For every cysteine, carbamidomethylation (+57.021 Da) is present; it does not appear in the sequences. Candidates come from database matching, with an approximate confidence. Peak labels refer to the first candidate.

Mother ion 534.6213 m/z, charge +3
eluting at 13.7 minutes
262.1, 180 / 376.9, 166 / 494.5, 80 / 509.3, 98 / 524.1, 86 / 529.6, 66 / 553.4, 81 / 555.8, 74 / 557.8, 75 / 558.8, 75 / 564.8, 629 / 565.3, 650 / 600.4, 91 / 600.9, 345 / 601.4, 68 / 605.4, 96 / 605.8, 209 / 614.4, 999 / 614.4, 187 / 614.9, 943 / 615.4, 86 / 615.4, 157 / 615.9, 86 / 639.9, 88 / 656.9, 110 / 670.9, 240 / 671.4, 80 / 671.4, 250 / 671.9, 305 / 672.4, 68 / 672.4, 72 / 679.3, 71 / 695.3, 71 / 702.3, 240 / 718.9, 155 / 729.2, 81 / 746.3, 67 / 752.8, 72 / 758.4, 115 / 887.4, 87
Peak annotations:
- 494.5: y10^2
- 614.9: y12^2 +IQ
- 679.3: y13^2 +E
- 671.9: b13^2
First choice: LMEIQVNGGTVAEKL
Confidence in the match: 30%
Other contenders: GDKVNSLGETAERLI - 5%
Observed mass: 1600.842 Da

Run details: Sample source (organism): Homo sapiens. Recorded for this sample: material: neural retina; clinical group: healthy (no visual impairment). Proteins were proteolysed with chymotrypsin. Instrument = timsTOF Pro 2. Expect fragment mass errors of up to 0.5 m/z.